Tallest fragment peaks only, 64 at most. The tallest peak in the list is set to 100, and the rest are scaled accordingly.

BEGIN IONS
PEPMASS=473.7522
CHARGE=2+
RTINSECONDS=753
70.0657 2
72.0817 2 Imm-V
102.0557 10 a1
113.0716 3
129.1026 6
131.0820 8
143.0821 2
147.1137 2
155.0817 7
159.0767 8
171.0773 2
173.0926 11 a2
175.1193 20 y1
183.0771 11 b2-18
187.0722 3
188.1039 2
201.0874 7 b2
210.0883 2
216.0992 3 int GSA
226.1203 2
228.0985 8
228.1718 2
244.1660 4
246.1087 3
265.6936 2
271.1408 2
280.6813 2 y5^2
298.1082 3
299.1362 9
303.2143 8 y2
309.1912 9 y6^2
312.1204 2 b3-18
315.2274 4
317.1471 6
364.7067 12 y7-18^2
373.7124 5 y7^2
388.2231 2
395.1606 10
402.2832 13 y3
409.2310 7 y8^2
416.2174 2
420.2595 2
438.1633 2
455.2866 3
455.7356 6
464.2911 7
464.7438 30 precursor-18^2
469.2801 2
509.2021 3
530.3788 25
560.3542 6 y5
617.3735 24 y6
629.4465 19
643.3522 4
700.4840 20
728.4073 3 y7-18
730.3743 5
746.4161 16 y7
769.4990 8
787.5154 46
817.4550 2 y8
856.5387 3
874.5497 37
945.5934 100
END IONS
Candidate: EAEGSAVKR, 0.99
Theoretical neutral mass: 945.4880 Da
Bond coverage: 7 of 8
Taxon: Homo sapiens
Order taken from the database: S5-A6

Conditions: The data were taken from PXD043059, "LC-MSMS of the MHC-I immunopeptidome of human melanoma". Sample from Homo sapiens. Sample details: extract: MHC class I immunoprecipitated peptides. Undigested sample; no protease applied. Analysis was carried out on orbitrap.